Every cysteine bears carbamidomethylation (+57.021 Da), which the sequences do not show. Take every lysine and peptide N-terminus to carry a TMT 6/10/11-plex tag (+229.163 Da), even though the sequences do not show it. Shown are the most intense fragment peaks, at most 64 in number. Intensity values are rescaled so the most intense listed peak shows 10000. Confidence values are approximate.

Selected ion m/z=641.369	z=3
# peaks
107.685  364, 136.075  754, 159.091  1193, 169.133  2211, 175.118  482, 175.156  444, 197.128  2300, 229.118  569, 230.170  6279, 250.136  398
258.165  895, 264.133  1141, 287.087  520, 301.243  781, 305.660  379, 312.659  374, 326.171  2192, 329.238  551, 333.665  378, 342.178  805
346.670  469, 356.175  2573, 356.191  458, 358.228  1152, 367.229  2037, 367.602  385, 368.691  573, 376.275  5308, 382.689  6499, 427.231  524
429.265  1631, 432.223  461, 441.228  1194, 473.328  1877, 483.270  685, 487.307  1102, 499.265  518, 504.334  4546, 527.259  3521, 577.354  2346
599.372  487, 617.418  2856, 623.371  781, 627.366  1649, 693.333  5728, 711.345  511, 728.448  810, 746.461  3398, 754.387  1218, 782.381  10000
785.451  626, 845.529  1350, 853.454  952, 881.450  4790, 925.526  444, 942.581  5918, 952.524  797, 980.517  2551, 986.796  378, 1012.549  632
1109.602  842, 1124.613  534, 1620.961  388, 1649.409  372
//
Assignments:
* 782.38 = b5
* 382.69 = b5-H2O^2+
* 230.17 = cleaved tag
* 942.58 = y6
* 693.33 = b4-H2O
* 376.28 = y1
* 881.45 = b6
* 504.33 = y2
* 527.26 = b2
* 746.46 = y4
* 617.42 = y3
* 356.18 = b4^2+
* 980.52 = b7
* 197.13 = int. VP
* 169.13 = int. VP-CO
* 326.17 = int. PVE
* 367.23 = b1
* 845.53 = y5
* 754.39 = a5
* 441.23 = b6^2+
* 264.13 = b2^2+
* 487.31 = y2-NH3
* 853.45 = a6
* 728.45 = y4-H2O
* 952.52 = a7
* 229.12 = int. VE
* 499.27 = a2
* 711.35 = b4
* 432.22 = b6-H2O^2+
* 312.66 = b3^2+
Match: HCPSAVVPVELQK
Posterior probability: 99%
PTMs: only the fixed ones | Calculated monoisotopic mass: 1921.0861 Da | Backbone bonds with an ion: 12 of 12 | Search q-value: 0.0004 | Protein: Constitutive coactivator of PPAR-gamma-like protein 1 (FAM120A, Q6A0A9) | Position in protein: 13-25 | Species: Mus musculus

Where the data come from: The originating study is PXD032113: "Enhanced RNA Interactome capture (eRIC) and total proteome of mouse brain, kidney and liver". Sample source (organism): Mus musculus. Protease: trypsin. These spectra were measured on Orbitrap Fusion Lumos.